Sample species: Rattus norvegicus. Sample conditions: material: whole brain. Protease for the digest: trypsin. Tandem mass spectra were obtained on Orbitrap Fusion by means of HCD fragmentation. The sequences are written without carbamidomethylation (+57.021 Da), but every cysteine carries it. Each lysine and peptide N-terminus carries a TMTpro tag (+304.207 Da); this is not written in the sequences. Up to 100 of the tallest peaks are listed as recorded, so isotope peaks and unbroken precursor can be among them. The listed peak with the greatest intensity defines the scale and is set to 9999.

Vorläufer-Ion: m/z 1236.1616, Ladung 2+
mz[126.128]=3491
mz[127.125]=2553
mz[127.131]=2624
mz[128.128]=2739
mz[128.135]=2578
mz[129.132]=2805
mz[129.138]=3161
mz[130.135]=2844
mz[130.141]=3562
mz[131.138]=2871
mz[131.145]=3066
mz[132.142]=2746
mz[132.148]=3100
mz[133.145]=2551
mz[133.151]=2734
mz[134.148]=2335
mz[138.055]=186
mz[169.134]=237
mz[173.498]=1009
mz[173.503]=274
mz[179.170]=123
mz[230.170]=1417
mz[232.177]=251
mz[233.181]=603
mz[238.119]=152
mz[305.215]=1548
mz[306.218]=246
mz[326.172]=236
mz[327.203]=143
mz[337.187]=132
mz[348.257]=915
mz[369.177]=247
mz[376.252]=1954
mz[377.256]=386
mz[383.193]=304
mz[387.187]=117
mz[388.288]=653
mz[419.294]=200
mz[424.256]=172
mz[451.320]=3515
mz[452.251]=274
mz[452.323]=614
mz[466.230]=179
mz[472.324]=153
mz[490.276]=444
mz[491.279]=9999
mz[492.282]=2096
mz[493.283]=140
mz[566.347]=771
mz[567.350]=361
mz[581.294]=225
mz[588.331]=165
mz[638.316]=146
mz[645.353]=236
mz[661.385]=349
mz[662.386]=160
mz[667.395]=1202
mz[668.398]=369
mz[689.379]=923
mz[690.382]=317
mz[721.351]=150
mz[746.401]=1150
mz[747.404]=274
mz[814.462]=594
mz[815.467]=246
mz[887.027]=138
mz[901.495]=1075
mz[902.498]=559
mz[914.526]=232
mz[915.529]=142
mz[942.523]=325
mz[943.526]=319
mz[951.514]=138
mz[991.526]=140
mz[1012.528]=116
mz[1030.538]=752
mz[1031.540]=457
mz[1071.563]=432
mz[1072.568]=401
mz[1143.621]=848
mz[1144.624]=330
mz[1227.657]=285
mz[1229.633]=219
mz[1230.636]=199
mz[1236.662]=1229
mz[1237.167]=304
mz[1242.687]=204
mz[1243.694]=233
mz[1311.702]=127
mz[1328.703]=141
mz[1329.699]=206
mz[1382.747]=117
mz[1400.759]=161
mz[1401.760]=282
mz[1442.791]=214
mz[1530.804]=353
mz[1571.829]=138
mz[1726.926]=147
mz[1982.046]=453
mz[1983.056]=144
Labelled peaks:
ion	m/z
y1 +K	451.320
y2 +D	566.347
y3 +T	667.395
y4 +F	814.462
y5 +S	901.495
y6 +E	1030.538
y7 +I	1143.621
y8 +V	1242.687
y10 +GT	1400.759
b1 +A	376.252
b2 +D	491.279
b3 +P	588.331
b4 +T	689.379
b5 +G	746.401
b7 +PV	942.523
b8 +E	1071.563
b10 +GT	1229.633
b11 +V	1328.703
y6-H2O	1012.528
y10-H2O	1382.747
a1	348.257
a4	661.385
a7	914.526
p-NH3 2+	1227.657
int PVE	326.172
int GPVE	383.193
int VEGT	387.187
int PTGPV	452.251
int PTGPVE	581.294
cleaved tag	305.215
reporter ion	126.128
reporter ion	127.125
reporter ion	127.131
reporter ion	128.128
reporter ion	128.135
reporter ion	129.132
reporter ion	129.138
reporter ion	130.135
reporter ion	130.141
reporter ion	131.138
reporter ion	131.145
reporter ion	132.142
reporter ion	132.148
reporter ion	133.145
reporter ion	133.151
reporter ion	134.148
cleaved tag isotope	306.218
b1 isotope	377.256
y1 isotope	452.323
b2 isotope	492.282
b2 2nd isotope	493.283
y2 isotope	567.350
a4 isotope	662.386
y3 isotope	668.398
b4 isotope	690.382
b5 isotope	747.404
y4 isotope	815.467
y5 isotope	902.498
a7 isotope	915.529
b7 isotope	943.526
y6 isotope	1031.540
b8 isotope	1072.568
y7 isotope	1144.624
b10 isotope	1230.636
y8 isotope	1243.694
b11 isotope	1329.699
Candidate: ADPTGPVEGTVIESFTDK 99%
Modifications: only the fixed ones | Chemical formula: C97[13C]14H177N21[15N]4O37 | Precursor mass error: -0.1 ppm | Cleavages seen: 15 of 17 | Taxon: Rattus norvegicus | Residues whose order the peaks leave open: P6-V7, G9-T10